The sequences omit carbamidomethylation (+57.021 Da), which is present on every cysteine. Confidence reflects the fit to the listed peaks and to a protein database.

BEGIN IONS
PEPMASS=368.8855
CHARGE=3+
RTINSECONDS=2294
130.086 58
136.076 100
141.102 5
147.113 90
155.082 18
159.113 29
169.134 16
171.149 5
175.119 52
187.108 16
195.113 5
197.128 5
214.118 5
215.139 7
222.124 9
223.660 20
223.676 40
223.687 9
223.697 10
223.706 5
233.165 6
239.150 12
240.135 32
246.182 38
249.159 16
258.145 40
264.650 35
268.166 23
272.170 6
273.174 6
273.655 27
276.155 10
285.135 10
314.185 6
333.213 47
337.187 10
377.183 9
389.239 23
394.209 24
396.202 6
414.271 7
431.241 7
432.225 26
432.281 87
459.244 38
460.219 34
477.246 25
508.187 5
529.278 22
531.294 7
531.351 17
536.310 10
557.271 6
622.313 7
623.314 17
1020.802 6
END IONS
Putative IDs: {"QKGYPVVSVK": "99%"}
PTMs: none | Monoisotopic mass: 1103.6339 Da | Mass error: +0.7 ppm | Share of listed intensity explained: 52% | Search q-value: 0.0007 | From protein: Aminopeptidase (KK1_040231, A0A151R7C2) | Residues: 454-463 | Organism: Cajanus cajan | Stretches of unproven order: Q1-G3
What each peak is: 147.113 = y1, 246.182 = y2, 333.213 = y3, 432.281 = y4, 531.351 = y5, 314.185 = b3, 477.246 = b4, 337.187 = b6++, 130.086 = y1-NH3, 414.271 = y4-H2O, 239.150 = b2-H2O, 240.135 = b2-NH3, 460.219 = b4-NH3, 557.271 = b5-NH3, 159.113 = int(VS-CO), 169.134 = int(PV-CO), 187.108 = int(VS), 197.128 = int(PV), 136.076 = imm(Y)

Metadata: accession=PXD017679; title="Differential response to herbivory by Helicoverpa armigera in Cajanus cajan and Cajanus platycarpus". The material is from Cajanus cajan. Conditions of this sample: material: leaf. The protease used was trypsin. MS instrument: Q Exactive HF.